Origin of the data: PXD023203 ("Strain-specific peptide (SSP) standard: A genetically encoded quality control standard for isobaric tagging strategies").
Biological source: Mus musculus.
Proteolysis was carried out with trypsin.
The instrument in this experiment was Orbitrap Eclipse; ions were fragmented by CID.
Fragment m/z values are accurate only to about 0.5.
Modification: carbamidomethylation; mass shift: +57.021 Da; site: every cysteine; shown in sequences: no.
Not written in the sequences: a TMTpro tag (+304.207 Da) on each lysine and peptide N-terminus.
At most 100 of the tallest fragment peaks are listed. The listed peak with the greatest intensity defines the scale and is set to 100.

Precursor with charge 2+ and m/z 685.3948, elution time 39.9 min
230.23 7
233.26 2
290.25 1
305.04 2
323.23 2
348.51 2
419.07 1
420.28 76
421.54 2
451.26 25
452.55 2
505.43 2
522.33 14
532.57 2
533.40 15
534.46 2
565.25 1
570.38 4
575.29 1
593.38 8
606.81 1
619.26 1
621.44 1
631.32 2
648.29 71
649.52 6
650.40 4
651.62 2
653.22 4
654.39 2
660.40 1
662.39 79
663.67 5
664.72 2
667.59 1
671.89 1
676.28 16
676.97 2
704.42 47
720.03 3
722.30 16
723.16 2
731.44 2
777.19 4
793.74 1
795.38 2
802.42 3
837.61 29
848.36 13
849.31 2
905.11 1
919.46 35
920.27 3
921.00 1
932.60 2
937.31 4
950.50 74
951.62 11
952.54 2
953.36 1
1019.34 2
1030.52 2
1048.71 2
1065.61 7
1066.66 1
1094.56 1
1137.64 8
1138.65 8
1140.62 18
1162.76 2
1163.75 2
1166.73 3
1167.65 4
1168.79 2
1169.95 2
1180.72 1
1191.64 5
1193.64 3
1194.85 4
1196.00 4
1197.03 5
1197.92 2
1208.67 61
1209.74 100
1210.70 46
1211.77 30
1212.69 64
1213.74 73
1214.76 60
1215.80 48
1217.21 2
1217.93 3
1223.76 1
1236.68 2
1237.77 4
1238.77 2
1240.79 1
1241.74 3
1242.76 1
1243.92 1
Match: DIDT[Formyl]AAK
Probability: 0.90
PTMs: formylation on T4
Formula: C47[13C]14H102N10[15N]4O20
Bond coverage: 6 of 6
Observed mass: 1368.775 Da
Residues whose order the peaks leave open: none
Identified fragments: 420.28 (b1); 451.26 (y1); 522.33 (y2); 533.40 (b2); 534.46 (b2 isotope); 593.38 (y3); 648.29 (b3); 676.28 (precursor-H2O++); 722.30 (y4); 723.16 (y4 isotope); 837.61 (y5); 848.36 (b5); 849.31 (b5 isotope); 919.46 (b6); 920.27 (b6 isotope); 950.50 (y6); 951.62 (y6 isotope)